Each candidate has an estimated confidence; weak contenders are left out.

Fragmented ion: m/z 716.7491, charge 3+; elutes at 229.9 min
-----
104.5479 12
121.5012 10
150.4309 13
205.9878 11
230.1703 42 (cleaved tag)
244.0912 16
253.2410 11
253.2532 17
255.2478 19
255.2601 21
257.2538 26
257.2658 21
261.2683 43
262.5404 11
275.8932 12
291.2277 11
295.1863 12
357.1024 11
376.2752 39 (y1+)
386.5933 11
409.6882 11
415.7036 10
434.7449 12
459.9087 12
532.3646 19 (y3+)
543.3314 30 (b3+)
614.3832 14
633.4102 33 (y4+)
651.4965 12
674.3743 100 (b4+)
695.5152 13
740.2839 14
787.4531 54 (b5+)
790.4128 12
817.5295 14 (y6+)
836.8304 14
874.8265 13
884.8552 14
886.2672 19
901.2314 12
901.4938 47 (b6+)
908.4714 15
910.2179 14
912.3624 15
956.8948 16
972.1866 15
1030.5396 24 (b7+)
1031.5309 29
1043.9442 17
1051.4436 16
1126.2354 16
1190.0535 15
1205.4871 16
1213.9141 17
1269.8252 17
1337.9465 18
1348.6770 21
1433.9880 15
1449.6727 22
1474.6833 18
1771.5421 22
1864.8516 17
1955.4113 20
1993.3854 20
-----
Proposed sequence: [+229.1629]-LAEMINELSTALTGVK[+229.1629] (prob. 0.99)
Molecular formula: C89[13C]8H168N20[15N]2O29S
Calculated monoisotopic mass: 2147.2277 Da
Matched intensity: 32%
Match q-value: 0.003

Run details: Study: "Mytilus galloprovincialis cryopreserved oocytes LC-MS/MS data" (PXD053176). Organism of origin: Mytilus galloprovincialis. Sample details: material: oocytes; multiplexed conditions: seawater control, DMSO 1.5 M, ethylene glycol 1.5 M, each cryoprotectant with flash freezing or monitored slow freezing; fraction: 8. Protein cleavage by trypsin. Instrument used: LTQ Orbitrap Elite.